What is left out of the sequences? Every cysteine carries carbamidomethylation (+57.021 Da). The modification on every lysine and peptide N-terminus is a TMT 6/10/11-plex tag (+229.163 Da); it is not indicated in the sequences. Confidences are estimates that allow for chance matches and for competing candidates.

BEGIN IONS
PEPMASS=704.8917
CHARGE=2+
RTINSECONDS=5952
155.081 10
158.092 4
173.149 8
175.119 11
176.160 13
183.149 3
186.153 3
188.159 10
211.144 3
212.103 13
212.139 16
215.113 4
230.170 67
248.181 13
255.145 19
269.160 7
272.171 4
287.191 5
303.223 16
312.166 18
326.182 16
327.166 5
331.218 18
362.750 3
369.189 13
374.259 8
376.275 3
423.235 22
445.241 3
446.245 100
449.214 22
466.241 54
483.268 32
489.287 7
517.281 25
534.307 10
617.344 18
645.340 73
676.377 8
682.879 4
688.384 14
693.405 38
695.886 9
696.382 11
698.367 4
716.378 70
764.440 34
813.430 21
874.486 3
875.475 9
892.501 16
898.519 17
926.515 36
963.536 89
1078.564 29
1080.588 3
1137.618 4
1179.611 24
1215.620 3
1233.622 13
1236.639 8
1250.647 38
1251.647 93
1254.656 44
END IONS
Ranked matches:
1) TDAQAPLPGGPR - 99%
Mods: only the fixed ones | Precursor mass error: +1.1 ppm | Backbone bonds with an ion: 10 of 11
Peak labels: 155.081 -> int PG; 158.092 -> y1-17; 175.119 -> y1; 183.149 -> int PL-28; 211.144 -> int PL; 212.103 -> int PGG; 230.170 -> intact tag; 255.145 -> y2-17; 272.171 -> y2; 303.223 -> a1; 312.166 -> y3-17; 331.218 -> b1; 369.189 -> y4-17; 446.245 -> b2; 466.241 -> y5-17; 483.268 -> y5; 489.287 -> a3; 517.281 -> b3; 617.344 -> a4; 645.340 -> b4; 676.377 -> y7-17; 688.384 -> a5; 693.405 -> y7; 695.886 -> precursor-18^2; 696.382 -> precursor-17^2; 698.367 -> b5-18; 716.378 -> b5; 764.440 -> y8; 813.430 -> b6; 875.475 -> y9-17; 892.501 -> y9; 898.519 -> a7; 926.515 -> b7; 963.536 -> y10; 1078.564 -> y11; 1080.588 -> b9; 1137.618 -> b10

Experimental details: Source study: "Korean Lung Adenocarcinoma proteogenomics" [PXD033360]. This sample is of Homo sapiens origin. The digestion used trypsin. For these measurements the instrument was Q Exactive and fragmentation was done by HCD.